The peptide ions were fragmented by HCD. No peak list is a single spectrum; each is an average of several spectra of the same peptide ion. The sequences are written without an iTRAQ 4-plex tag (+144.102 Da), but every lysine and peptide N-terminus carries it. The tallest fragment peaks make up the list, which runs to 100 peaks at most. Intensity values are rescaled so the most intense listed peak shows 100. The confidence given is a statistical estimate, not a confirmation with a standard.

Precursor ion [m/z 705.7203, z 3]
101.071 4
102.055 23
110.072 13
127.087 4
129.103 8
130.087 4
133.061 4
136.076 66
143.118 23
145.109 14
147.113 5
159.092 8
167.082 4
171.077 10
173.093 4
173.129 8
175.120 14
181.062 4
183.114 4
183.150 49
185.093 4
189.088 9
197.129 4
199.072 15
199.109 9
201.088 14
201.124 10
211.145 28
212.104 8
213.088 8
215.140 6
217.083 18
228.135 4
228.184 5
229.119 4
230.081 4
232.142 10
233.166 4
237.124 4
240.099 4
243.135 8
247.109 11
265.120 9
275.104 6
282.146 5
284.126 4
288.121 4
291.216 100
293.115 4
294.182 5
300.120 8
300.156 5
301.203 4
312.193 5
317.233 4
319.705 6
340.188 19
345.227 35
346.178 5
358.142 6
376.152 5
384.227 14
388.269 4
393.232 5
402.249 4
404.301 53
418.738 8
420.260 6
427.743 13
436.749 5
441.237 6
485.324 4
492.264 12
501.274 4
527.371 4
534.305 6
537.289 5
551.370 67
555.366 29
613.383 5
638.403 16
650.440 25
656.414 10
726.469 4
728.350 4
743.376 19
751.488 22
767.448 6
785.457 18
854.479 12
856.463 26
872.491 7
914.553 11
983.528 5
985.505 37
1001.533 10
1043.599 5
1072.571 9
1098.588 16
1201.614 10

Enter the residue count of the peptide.
Peptide length = 16 residues.

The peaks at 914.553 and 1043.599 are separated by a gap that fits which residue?
Taking the difference yields 129.046, in agreement with glutamate (E), residue mass 129.043.

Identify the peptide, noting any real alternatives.
SIPLTESEAEYTVFLK (99%)

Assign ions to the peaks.
y1 = 291.216; y2 = 404.301; y3 = 551.370; y4 = 650.440; y5 = 751.488; y6 = 914.553; y7 = 1043.599; b1 = 232.142; b2 = 345.227; b4 = 555.366; b5 = 656.414; b6 = 785.457; b7 = 872.491; b8 = 1001.533; b9 = 1072.571; b10 = 1201.614; b5-H2O = 638.403; b6-H2O = 767.448; b7-H2O = 854.479; b8-H2O = 983.528; a2 = 317.233; a4 = 527.371; internal-EA-CO = 173.093; internal-TV-CO = 173.129; internal-TV-H2O = 183.114; internal-IP-CO = 183.150; internal-ES-CO = 189.088; internal-LT-H2O = 197.129; internal-ES-H2O = 199.072; internal-EA = 201.088; internal-TV = 201.124; internal-IP = 211.145; internal-LT = 215.140; internal-ES = 217.083; internal-YT-CO = 237.124; internal-YT-H2O = 247.109; internal-YT = 265.120; internal-EY-H2O = 275.104; internal-SEA = 288.121; internal-EY = 293.115; internal-PLT-H2O = 294.182; internal-PLT = 312.193; internal-PLTE = 441.237; imm(E) = 102.055; imm(Y) = 136.076; cleaved tag = 145.109

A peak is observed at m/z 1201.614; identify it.
m/z 1201.614 is assigned as b10, that is, the first 10 residues (SIPLTESEAE), charge 1+.

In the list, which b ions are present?
b1, b2, b4, b5, b6, b7, b8, b9 and b10.

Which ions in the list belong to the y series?
y1, y2, y3, y4, y5, y6 and y7.